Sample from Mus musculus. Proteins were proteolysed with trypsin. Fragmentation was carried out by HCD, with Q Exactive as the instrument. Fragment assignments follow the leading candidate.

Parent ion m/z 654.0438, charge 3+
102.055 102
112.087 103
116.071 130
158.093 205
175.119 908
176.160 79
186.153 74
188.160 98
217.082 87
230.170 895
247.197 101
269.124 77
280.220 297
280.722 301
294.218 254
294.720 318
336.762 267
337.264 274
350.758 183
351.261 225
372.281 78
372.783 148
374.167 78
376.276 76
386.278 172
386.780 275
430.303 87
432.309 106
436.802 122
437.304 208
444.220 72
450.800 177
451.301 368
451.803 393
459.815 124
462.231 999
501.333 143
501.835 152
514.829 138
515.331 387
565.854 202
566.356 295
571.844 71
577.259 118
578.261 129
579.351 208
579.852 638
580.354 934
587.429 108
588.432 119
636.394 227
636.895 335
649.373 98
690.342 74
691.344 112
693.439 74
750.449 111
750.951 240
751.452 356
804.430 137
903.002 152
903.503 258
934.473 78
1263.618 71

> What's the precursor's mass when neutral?
1959.110 Da [(m/z − 1.00728) × 3].

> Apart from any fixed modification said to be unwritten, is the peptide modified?
Reportable modification: yes; a TMT 6/10/11-plex tag on the N-terminus and a TMT 6/10/11-plex tag on K1.

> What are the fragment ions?
y1 at 175.119 | y4 at 462.231 | y5 at 577.259 | y6 at 690.342 | b1 at 587.429 | b1++ at 294.218 | b2++ at 350.758 | b3++ at 386.278 | b4++ at 450.800 | b5++ at 514.829 | b6++ at 579.351 | y1-NH3 at 158.093 | y3-NH3 at 374.167 | y4-H2O at 444.220 | imm(E) at 102.055 | imm(R-NH3) at 112.087 | intact tag at 230.170

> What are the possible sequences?
1. [TMT6plex]-K[TMT6plex]IAEQELLDASER: high

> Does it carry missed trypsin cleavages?
1, after K1.